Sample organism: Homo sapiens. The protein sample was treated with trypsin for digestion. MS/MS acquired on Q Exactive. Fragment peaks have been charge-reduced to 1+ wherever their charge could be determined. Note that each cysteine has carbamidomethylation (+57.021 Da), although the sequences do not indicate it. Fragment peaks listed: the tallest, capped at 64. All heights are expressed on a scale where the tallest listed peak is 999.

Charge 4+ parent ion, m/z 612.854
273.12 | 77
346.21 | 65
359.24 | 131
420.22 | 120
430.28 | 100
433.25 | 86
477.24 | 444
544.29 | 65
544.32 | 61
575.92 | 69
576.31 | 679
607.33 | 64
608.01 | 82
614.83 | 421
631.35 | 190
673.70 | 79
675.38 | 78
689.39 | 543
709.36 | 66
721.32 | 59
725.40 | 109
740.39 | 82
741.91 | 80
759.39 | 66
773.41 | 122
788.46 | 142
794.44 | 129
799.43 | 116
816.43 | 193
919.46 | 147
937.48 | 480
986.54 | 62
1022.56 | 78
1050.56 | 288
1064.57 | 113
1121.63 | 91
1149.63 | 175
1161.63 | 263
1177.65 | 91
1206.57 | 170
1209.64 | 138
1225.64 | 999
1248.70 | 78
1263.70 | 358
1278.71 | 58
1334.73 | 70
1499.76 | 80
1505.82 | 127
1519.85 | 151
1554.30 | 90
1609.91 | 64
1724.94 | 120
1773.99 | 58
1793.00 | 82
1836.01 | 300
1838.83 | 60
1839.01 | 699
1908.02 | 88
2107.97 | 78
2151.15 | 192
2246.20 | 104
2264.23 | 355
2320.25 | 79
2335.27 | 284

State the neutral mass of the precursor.
Computed: 2447.387 Da. Method: (m/z − 1.00728) × 4.

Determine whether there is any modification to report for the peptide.
No modification to report.

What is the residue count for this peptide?
Length: 23 residues.

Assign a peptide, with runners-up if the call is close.
LALELEHEKGKLTGLGQSNAALR
Match probability: 0.90
Competing matches: nothing close

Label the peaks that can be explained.
y21 at 2264.23, y22 at 2335.27, y8 at 816.43, y20 at 2151.15, y6 at 631.35, b14 at 1519.85, y3 at 359.24, y21-H2O at 2246.20, y4 at 430.28, b19^3+ at 673.70, b11 at 1248.70, y11^2+ at 544.29, y10 at 986.54, y5 at 544.32